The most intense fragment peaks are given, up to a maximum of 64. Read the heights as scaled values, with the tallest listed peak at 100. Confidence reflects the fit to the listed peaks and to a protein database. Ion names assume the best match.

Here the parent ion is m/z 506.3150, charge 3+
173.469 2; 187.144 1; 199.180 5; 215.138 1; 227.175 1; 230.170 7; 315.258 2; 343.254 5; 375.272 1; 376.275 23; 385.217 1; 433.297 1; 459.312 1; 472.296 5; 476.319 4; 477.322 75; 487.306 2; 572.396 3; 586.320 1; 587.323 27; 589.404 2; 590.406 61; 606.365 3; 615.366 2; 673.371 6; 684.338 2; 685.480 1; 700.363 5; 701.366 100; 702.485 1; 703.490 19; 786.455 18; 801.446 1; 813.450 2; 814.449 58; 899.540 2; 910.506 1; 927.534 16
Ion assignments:
y1 376.275
y2 477.322
y3 590.406
y4 703.490
b1 343.254
b2 472.296
b3 587.323
b4 701.366
b5 814.449
b6 927.534
y2-H2O 459.312
y3-H2O 572.396
y4-H2O 685.480
b4-NH3 684.338
b6-NH3 910.506
a1 315.258
a4 673.371
a5 786.455
a6 899.540
int IT-CO 187.144
int IL-CO 199.180
int IT 215.138
int IL 227.175
tag ion 230.170
Ranking:
- [+229.1629]-IEDNILITK[+229.1629], 99%
PTMs: a TMT 6/10/11-plex tag on the N-terminus and a TMT 6/10/11-plex tag on K9
Calculated mass: 1515.9278 Da
Intensity explained: 94%
Cleavages seen: 8 of 8
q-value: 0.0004
Source protein: Xaa-Pro aminopeptidase (CTHT_0021370, G0S3I4)
Protein positions: 435-443
Organism: Chaetomium thermophilum
Precursor neutral mass: 1515.923 Da

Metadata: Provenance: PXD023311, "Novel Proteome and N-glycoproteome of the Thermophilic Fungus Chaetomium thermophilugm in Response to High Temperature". The origin of the sample is Thermochaetoides thermophila. Sample conditions: strain: CGMCC 3.17990; material: mycelium; medium: CCM medium; time: 3 days growth; temperature: 30, 50 and 55 °C mixed in one TMT set; fraction: 2. The protein sample was treated with trypsin for digestion. Data were collected with HCD fragmentation on Q Exactive Plus.